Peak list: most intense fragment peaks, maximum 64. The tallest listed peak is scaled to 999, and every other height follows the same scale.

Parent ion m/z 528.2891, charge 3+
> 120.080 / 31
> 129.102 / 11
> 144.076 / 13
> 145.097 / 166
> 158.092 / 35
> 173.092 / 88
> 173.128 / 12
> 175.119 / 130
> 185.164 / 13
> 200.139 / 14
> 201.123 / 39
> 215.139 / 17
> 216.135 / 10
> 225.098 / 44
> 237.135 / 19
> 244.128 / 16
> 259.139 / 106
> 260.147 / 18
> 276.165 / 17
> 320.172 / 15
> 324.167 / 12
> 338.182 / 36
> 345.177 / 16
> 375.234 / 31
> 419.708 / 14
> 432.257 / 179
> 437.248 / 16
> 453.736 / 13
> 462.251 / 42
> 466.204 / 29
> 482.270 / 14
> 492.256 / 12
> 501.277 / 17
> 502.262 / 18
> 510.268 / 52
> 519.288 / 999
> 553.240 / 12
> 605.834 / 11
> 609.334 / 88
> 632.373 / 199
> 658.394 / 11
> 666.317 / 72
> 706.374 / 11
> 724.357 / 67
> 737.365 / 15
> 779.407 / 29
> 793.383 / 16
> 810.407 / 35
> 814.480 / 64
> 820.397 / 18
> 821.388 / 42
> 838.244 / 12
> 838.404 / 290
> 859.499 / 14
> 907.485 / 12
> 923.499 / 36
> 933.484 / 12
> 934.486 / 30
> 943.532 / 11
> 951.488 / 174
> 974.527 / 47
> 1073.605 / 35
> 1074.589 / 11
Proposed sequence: TALSHVDNLISGVTR
Conf.: very strong, 99%
Modified residues: none; Calculated mass: 1581.8475 Da; Error: -1.3 ppm; Precursor neutral mass: 1581.845 Da
Annotated peaks:
> 120.080 / 31 <none>
> 129.102 / 11 <none>
> 144.076 / 13 <none>
> 145.097 / 166 <a2>
> 158.092 / 35 <y1-NH3>
> 173.092 / 88 <b2>
> 173.128 / 12 <int(LS-CO)>
> 175.119 / 130 <y1>
> 185.164 / 13 <none>
> 200.139 / 14 <none>
> 201.123 / 39 <int(LS)>
> 215.139 / 17 <none>
> 216.135 / 10 <none>
> 225.098 / 44 <int(SH)>
> 237.135 / 19 <int(HV)>
> 244.128 / 16 <int(SGV)>
> 259.139 / 106 <y2-NH3>
> 260.147 / 18 <y5 2+>
> 276.165 / 17 <y2>
> 320.172 / 15 <int(LSH-H2O)>
> 324.167 / 12 <int(SHV)>
> 338.182 / 36 <int(LSH)>
> 345.177 / 16 <int(SGVT)>
> 375.234 / 31 <y3>
> 419.708 / 14 <b8 2+>
> 432.257 / 179 <y4>
> 437.248 / 16 <int(LSHV)>
> 453.736 / 13 <none>
> 462.251 / 42 <none>
> 466.204 / 29 <int(HVDN)>
> 482.270 / 14 <a5>
> 492.256 / 12 <b5-H2O>
> 501.277 / 17 <y5-H2O>
> 502.262 / 18 <y5-NH3>
> 510.268 / 52 <b5>
> 519.288 / 999 <y5>
> 553.240 / 12 <none>
> 605.834 / 11 <y11 2+>
> 609.334 / 88 <b6>
> 632.373 / 199 <y6>
> 658.394 / 11 <none>
> 666.317 / 72 <none>
> 706.374 / 11 <none>
> 724.357 / 67 <b7>
> 737.365 / 15 <none>
> 779.407 / 29 <none>
> 793.383 / 16 <none>
> 810.407 / 35 <a8>
> 814.480 / 64 <none>
> 820.397 / 18 <b8-H2O>
> 821.388 / 42 <none>
> 838.244 / 12 <none>
> 838.404 / 290 <b8>
> 859.499 / 14 <y8>
> 907.485 / 12 <none>
> 923.499 / 36 <a9>
> 933.484 / 12 <b9-H2O>
> 934.486 / 30 <none>
> 943.532 / 11 <none>
> 951.488 / 174 <b9>
> 974.527 / 47 <y9>
> 1073.605 / 35 <none>
> 1074.589 / 11 <none>

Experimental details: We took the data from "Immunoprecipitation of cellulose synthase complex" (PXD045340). Derived from Arabidopsis thaliana. Recorded for this sample: material: seedlings; genotype: expressing LTi6b-GFP; treatment: control bait LTi6b-GFP; time: 10 days old; extract: GFP-Trap immunoprecipitation, on-bead trypsin digest. Enzymatic digestion was performed using trypsin. Spectra were acquired by HCD fragmentation; the instrument was Q Exactive.